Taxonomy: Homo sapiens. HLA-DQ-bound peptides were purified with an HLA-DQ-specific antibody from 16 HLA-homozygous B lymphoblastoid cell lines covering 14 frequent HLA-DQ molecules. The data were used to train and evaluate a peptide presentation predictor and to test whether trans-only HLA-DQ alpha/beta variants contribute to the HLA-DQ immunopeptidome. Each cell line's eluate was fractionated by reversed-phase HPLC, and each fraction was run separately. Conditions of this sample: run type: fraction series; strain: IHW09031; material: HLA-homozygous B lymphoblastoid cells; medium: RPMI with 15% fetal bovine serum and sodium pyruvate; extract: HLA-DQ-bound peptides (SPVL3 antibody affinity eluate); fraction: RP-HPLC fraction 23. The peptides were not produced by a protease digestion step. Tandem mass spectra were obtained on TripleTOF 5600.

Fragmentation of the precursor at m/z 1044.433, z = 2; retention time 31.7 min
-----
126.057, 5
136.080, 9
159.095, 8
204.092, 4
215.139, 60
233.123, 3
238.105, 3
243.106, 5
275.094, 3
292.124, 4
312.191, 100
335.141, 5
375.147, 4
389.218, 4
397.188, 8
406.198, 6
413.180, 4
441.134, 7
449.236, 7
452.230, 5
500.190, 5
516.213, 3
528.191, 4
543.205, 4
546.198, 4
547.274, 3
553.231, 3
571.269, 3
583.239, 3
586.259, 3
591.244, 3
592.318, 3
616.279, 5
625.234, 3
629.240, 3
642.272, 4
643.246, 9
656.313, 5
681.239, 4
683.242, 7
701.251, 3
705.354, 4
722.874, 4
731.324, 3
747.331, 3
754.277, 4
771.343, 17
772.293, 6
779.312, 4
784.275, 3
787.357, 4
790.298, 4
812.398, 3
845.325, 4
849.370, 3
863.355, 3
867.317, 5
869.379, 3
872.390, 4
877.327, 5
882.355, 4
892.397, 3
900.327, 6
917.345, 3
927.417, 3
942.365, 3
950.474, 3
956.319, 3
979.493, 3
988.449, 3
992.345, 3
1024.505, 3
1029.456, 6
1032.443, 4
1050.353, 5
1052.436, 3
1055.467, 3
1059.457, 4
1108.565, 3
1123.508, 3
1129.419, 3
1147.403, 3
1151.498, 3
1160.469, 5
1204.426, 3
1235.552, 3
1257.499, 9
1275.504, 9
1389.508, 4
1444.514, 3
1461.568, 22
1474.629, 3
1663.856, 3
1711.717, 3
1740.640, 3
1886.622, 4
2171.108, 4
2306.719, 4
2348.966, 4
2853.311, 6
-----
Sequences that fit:
1. KPEDWDEEMDGEWEPPV (firm)
Mods: none | Theoretical neutral mass: 2086.8466 Da | Matched intensity: 43% | Backbone bonds with an ion: 8 of 16 | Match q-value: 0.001 | Protein match: Calreticulin (CALR, P27797) | Species: Homo sapiens | Observed mass: 2086.851 Da | Order not shown by the fragments: K1-W5, G11-E12, W13-E14, P16-V17
Marked peaks:
mz,ion
312.191,y3
215.139,y2
1461.568,b12
771.343,b6
1275.504,b10
643.246,int. PEDWD
1257.499,b10-H2O
159.095,immonium W
772.293,int. PEDWDE
656.313,b5
1160.469,b9
1059.457,y9
629.240,b10-H2O^2